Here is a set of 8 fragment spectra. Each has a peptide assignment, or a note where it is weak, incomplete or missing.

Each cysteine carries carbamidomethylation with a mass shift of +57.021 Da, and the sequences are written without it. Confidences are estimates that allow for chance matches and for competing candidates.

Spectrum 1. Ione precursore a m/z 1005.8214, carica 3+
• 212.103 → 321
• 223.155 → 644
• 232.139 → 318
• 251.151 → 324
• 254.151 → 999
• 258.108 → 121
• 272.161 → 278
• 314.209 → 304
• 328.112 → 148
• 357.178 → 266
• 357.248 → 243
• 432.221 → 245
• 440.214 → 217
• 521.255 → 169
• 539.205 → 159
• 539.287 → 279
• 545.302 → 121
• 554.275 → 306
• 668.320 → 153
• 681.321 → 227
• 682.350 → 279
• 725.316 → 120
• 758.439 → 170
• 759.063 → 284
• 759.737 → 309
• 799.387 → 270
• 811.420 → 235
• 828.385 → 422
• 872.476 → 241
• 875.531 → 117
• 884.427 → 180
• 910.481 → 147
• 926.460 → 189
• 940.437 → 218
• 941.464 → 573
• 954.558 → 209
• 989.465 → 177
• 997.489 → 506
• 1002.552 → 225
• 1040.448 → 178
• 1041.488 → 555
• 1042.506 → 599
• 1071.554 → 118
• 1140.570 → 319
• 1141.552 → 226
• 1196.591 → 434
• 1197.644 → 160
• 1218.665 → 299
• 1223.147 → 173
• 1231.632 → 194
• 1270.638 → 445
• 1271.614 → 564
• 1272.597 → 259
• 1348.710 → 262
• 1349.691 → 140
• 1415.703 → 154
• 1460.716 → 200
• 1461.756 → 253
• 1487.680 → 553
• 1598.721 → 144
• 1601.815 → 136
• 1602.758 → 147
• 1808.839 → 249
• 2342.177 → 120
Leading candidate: HISDDIFLTTAEAISEMVTEEHLAEGR selected as M+1
Confidence in the match: 99%
Calculated mass: 3013.4339 Da; Residues the ladder does not order: H1-I2, S3-I6, T10-I14, S15-E16, A24-E25, G26-R27
Peak annotations: y2+ +GR = 232.139 | y4+ +AE = 432.221 | y5+ +L = 545.302 | y6+ +H = 682.350 | y7+ +E = 811.420 | y8+ +E = 940.437 | y9+ +T = 1041.488 | y9++ = 521.255 | y10+ +V = 1140.570 | y11+ +M = 1271.614 | y13+ +SE = 1487.680 | b2+ +HI = 251.151 | b6+ = 681.321 | b7+ +F = 828.385 | b8+ +L = 941.464 | b9+ +T = 1042.506 | y23-H2O++ = 1272.597 | b11-H2O+ = 1196.591 | a2+ = 223.155 | int AIS-H2O = 254.151 | int AEG = 258.108 | int AIS = 272.161

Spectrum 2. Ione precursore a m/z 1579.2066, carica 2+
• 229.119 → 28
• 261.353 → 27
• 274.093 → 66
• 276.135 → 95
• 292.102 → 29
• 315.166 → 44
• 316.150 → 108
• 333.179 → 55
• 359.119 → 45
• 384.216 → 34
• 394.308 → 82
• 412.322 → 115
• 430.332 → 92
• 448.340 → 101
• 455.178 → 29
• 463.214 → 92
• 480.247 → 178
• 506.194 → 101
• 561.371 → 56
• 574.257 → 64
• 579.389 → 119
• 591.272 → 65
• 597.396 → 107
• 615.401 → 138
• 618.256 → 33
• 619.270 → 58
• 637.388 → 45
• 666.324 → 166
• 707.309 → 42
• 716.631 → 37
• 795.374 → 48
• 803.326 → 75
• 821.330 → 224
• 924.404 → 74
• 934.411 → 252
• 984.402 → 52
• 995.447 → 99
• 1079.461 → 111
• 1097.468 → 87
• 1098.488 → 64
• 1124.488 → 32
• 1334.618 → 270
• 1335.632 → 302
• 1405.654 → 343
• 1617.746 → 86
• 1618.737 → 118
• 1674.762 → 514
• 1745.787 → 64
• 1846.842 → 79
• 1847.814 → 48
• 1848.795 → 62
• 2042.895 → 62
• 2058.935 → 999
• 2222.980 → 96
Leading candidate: SDLFQDDLYPDTAGPDAPLEAEEWFEGK selected as M+2
Confidence in the match: 99%
Calculated mass: 3154.3931 Da; Residues the ladder does not order: S1-L3, P10-D11, P15-D16, P18-L19, E26-K28
Peak annotations: y3+ +EGK = 333.179 | y4+ +F = 480.247 | y5+ +W = 666.324 | y6+ +E = 795.374 | y7+ +E = 924.404 | y8+ +A = 995.447 | y9+ +E = 1124.488 | y11+ +PL = 1334.618 | y12+ +A = 1405.654 | y14+ +PD = 1617.746 | y15+ +G = 1674.762 | y16+ +A = 1745.787 | y17+ +T = 1846.842 | y19+ +PD = 2058.935 | b3+ +SDL = 316.150 | b4+ +F = 463.214 | b5+ +Q = 591.272 | b7+ +DD = 821.330 | b8+ +L = 934.411 | b9+ +Y = 1097.468 | y3-H2O+ = 315.166 | b5-NH3+ = 574.257 | b7-H2O+ = 803.326 | b9-H2O+ = 1079.461 | int DL = 229.119 | int FQ = 276.135 | int QDD = 359.119 | y11+ M+1 = 1335.632 | y14+ M+1 = 1618.737

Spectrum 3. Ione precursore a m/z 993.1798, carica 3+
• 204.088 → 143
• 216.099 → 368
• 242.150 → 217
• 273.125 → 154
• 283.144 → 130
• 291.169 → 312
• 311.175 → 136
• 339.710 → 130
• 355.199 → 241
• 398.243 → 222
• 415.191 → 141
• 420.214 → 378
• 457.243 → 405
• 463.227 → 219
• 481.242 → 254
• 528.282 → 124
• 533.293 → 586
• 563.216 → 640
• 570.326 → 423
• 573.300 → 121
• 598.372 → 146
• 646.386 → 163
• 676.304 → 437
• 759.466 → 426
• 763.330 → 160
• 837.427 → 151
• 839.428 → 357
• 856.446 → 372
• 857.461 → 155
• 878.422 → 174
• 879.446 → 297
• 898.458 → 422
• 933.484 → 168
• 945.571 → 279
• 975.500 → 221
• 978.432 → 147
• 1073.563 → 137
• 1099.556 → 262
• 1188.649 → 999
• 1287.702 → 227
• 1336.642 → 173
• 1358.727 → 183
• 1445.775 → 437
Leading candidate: NTLQLSAQSGSLCGLSAVDQSVLILESGK selected as M+2
Confidence in the match: 85%
Other candidates: NTLQLSAQ[Deamidated]SGSLCGLSAVDQSVLILESGK selected as M+1 (15%)
Deamidation and a 13C precursor both add about 1 Da.
Calculated mass: 2974.5281 Da; Residues the ladder does not order: N1-T2, L3-Q4, S6-Q8, S9-L15, D19-Q20, S21-V22, S27-K29
Peak annotations (first sequence): y3+ +SGK = 291.169 | y4+ +E = 420.214 | y5+ +L = 533.293 | y6+ +I = 646.386 | y7+ +L = 759.466 | y9+ +SV = 945.571 | y11+ +DQ = 1188.649 | y12+ +V = 1287.702 | y13+ +A = 1358.727 | y14+ +S = 1445.775 | b2+ +NT = 216.099 | b4+ +LQ = 457.243 | b5+ +L = 570.326 | b8+ +SAQ = 856.446 | y17-H2O++ = 879.446 | b3-H2O+ = 311.175 | b8-NH3+ = 839.428 | int LQ = 242.150

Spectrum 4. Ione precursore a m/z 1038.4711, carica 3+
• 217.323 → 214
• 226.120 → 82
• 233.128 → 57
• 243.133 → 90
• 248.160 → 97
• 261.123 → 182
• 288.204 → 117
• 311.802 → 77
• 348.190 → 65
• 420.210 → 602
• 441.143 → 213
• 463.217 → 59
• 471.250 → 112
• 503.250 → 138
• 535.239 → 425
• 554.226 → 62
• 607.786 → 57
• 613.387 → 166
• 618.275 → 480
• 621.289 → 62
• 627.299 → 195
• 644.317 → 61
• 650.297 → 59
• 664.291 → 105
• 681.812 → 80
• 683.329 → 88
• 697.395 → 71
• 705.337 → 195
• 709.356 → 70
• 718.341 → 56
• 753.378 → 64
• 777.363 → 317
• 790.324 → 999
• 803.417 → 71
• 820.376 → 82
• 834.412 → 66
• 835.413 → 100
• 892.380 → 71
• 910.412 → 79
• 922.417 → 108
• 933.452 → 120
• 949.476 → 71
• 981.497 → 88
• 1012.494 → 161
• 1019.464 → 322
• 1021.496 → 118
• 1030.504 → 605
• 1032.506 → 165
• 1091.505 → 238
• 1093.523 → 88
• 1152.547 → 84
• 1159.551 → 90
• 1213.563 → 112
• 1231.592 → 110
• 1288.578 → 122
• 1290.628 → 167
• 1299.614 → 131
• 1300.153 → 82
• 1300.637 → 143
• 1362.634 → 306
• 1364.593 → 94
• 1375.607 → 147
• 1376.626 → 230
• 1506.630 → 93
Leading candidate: LTPAHCSTISYMIEMSEEPLDELDSNK selected as M+3
Confidence in the match: 99%
Calculated mass: 3109.3930 Da; Residues the ladder does not order: L1-A4, H5-I9, S10-Y11, I13-M15, E22-L23, S25-K27
Peak annotations: y3+ +SNK = 348.190 | y4+ +D = 463.217 | y6+ +EL = 705.337 | y7+ +D = 820.376 | y8+ +L = 933.452 | y9+ +P = 1030.504 | y10+ +E = 1159.551 | y11+ +E = 1288.578 | y12+ +S = 1375.607 | y23++ = 1364.593 | b9+ = 981.497 | b11+ +SY = 1231.592 | b12+ +M = 1362.634 | b12++ = 681.812 | y9-H2O+ = 1012.494 | b11-H2O+ = 1213.563 | int PLDELD = 683.329

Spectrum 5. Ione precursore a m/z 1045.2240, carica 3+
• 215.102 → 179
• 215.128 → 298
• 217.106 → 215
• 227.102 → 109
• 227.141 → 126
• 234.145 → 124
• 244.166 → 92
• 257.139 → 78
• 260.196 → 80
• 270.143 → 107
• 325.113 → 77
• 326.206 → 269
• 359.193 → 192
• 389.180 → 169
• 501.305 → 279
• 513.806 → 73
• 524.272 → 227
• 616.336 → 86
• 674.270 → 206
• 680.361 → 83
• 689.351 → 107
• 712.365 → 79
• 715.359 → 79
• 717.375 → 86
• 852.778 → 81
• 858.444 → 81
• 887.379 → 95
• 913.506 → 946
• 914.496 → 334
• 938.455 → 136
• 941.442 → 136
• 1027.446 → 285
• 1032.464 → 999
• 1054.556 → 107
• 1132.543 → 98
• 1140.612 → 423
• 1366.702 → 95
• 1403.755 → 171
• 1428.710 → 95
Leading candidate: GGVSDSVTITAYITASLLELNIPVTDPAVSK selected as M+2
Confidence in the match: 40%
Other candidates: GGVSDSVTITAYITASLLELN[Deamidated]IPVTDPAVSK selected as M+1 (15%)
Deamidation and a 13C precursor both add about 1 Da.
Peak annotations (first sequence): y2+ +SK = 234.145 | y5+ +PAV = 501.305 | y6+ +D = 616.336 | y7+ +T = 717.375 | y7++ = 359.193 | y9+ +PV = 913.506 | y11+ +NI = 1140.612

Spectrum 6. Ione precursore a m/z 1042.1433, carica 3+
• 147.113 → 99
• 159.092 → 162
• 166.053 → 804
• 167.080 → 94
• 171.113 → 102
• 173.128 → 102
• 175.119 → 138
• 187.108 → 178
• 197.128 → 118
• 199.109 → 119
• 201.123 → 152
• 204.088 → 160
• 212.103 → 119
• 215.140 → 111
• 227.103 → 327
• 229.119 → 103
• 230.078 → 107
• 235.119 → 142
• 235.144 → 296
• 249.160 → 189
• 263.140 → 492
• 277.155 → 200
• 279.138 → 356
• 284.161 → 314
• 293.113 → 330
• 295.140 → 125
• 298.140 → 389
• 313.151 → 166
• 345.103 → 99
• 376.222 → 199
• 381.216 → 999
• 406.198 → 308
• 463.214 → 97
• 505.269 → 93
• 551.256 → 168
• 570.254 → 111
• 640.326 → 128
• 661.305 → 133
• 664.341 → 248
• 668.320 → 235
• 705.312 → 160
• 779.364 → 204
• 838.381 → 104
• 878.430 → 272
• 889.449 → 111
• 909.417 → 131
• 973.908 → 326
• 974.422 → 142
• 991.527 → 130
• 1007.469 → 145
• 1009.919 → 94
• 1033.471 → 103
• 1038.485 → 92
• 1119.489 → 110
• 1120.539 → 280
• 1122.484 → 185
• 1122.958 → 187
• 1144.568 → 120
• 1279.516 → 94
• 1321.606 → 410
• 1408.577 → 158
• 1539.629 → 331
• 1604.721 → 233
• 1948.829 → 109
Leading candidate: VYIYEIVPEAPYFMECSSFNSSEPHK selected as M+1
Confidence in the match: 90%
Calculated mass: 3122.4042 Da; Residues the ladder does not order: V1-Y2, Y4-E5, I6-V7, P8-A10, P11-F13, S17-H25
Peak annotations: y1+ +K = 147.113 | y10+ = 1119.489 | y11+ +C = 1279.516 | y12+ +E = 1408.577 | y13+ +M = 1539.629 | y16++ +PYF = 973.908 | y19++ +PEA = 1122.484 | b2+ +VY = 263.140 | b3+ +I = 376.222 | b5+ +YE = 668.320 | y10-H2O++ = 551.256 | a2+ = 235.144 | int PEA = 298.140 | int IYE = 406.198

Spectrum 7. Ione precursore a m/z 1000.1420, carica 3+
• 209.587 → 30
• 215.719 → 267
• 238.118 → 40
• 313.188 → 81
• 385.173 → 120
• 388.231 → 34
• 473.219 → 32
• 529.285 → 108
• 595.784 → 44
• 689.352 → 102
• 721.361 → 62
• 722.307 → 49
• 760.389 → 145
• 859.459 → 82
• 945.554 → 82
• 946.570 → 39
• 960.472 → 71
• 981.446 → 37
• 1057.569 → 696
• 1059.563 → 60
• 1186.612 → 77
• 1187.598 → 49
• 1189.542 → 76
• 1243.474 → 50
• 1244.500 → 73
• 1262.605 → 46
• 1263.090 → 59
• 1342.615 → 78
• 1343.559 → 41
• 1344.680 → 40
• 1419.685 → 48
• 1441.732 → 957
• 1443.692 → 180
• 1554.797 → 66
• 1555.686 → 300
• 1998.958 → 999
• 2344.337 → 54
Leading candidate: LAQCSDEEDASHVIPSAEPTVAANSELR selected as M+2
Confidence in the match: 90%
Calculated mass: 2995.3829 Da; Residues the ladder does not order: L1-Q3, S5-V13, S16-A17, P19-T20, A23-R28
Peak annotations: y6+ = 689.352 | y7+ +A = 760.389 | y8+ +V = 859.459 | y10+ +PT = 1057.569 | y10++ = 529.285 | y11+ +E = 1186.612 | y13+ +SA = 1344.680 | y14+ +P = 1441.732 | y14++ = 721.361 | y15+ +I = 1554.797 | y24++ = 1262.605 | y25++ +C = 1342.615 | b3+ +LAQ = 313.188 | b4+ +C = 473.219 | b14+ = 1555.686 | int PSAE = 385.173

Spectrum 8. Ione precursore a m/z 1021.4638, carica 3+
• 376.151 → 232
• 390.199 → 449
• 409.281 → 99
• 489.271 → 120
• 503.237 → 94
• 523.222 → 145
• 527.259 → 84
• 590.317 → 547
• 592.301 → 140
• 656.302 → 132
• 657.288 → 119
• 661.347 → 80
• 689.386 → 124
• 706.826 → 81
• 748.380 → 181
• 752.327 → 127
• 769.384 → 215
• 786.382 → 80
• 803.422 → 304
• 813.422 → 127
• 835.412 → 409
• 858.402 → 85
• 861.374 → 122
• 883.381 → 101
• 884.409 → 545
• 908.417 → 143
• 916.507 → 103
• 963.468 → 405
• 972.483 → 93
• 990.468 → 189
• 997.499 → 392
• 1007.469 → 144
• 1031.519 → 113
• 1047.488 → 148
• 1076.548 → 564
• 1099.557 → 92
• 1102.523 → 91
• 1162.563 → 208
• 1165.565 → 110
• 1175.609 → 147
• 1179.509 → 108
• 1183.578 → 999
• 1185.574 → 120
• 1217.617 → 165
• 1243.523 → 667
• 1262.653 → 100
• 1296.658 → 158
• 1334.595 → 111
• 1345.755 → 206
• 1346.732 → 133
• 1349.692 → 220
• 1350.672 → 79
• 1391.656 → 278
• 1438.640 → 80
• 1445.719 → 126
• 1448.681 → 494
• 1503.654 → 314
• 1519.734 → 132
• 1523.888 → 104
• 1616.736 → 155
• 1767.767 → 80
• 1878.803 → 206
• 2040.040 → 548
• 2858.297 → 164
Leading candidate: SVDEGFDQHDIPYDFIWLDIEHADGK selected as M+1
Confidence in the match: 90%
Calculated mass: 3060.3777 Da; Residues the ladder does not order: S1-I11, P12-Y13, D14-F15, A23-D24, G25-K26
Peak annotations: y4+ = 390.199 | y5+ +H = 527.259 | y6+ +E = 656.302 | y7+ +I = 769.384 | y8+ +D = 884.409 | y9+ +L = 997.499 | y10+ +W = 1183.578 | y10++ = 592.301 | y11+ +I = 1296.658 | b11+ = 1243.523 | b13+ +PY = 1503.654 | b13++ = 752.327 | b15++ +DF = 883.381 | b16+ +I = 1878.803 | b24+ = 2858.297 | y10-H2O+ = 1165.565 | int PYD = 376.151 | int PYDF = 523.222

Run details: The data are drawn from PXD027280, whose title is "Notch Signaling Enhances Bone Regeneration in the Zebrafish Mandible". The biological source of the sample is Danio rerio. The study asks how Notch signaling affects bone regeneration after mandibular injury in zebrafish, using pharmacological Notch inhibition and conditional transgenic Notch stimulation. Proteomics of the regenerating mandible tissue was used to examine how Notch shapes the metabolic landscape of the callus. The protease here was trypsin. Note that the instrument was Q Exactive HF. Where isotope peaks gave a fragment's charge, it was converted to its singly charged m/z.